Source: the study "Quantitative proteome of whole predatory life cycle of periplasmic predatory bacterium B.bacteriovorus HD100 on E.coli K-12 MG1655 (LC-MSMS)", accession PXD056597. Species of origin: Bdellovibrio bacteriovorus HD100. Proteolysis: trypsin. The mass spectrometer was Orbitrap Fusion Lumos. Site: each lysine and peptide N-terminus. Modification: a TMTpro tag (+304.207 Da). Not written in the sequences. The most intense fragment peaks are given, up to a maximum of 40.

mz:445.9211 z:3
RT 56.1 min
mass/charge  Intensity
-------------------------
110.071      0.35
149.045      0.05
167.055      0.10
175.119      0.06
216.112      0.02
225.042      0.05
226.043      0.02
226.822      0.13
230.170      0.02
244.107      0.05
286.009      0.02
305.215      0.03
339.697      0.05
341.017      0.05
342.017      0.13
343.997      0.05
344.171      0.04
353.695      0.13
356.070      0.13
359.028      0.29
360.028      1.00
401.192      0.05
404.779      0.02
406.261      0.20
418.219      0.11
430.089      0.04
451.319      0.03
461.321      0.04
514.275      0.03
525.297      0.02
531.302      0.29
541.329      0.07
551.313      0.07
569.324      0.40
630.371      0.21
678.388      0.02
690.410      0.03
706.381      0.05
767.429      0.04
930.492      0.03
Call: TYHVIGWR [99%]
Modifications: only the fixed ones
Formula: C57[13C]7H95N15[15N]2O14
Mass error: -0.4 ppm
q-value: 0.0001
Source protein: DUF3750 domain-containing protein (Bd0758, Q6MPT3)
Taxon: Bdellovibrio bacteriovorus
Assigned peaks: 569.32 [b2] | 110.07 [immonium H] | 531.30 [y4] | 630.37 [y5] | 406.26 [b1] | 353.70 [b3^2] | 418.22 [y3] | 541.33 [a2] | 551.31 [b2-H2O] | 175.12 [y1] | 401.19 [y3-NH3] | 706.38 [b3] | 244.11 [int. GW] | 344.17 [y2-NH3] | 767.43 [y6] | 305.22 [whole tag] | 930.49 [y7] | 514.28 [y4-NH3] | 216.11 [int. GW-CO] | 678.39 [a3]